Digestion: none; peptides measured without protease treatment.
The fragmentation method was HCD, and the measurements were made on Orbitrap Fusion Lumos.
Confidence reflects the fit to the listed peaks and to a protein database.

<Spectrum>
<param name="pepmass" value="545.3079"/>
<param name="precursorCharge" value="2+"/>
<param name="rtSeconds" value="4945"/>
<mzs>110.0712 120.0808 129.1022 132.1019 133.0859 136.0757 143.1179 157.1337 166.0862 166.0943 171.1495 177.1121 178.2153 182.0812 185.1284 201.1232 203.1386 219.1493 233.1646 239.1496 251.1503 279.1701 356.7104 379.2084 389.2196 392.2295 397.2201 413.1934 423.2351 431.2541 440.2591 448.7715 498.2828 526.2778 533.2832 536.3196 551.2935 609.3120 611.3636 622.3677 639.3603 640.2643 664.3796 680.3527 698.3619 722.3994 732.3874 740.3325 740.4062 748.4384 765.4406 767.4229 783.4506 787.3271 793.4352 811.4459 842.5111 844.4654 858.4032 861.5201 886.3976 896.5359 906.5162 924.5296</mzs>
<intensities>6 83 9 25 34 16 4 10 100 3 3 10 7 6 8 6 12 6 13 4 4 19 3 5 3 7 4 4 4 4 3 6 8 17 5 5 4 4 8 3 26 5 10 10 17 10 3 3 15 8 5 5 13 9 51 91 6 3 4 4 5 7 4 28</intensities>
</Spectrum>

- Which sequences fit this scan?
  LFQHITALF (99%)

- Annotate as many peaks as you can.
  110.0712 = imm H, 120.0808 = imm F, 157.1337 = int. AL-CO, 166.0862 = y1, 185.1284 = int. AL, 233.1646 = a2, 251.1503 = int. HI, 279.1701 = y2, 379.2084 = int. QHI, 389.2196 = b3, 397.2201 = b7-H2O²⁺, 413.1934 = int. FQH, 423.2351 = int. HITA, 498.2828 = a4, 526.2778 = b4, 611.3636 = a5, 639.3603 = b5, 722.3994 = b6-H2O, 740.4062 = b6, 783.4506 = a7, 793.4352 = b7-H2O, 811.4459 = b7, 896.5359 = a8, 906.5162 = b8-H2O, 924.5296 = b8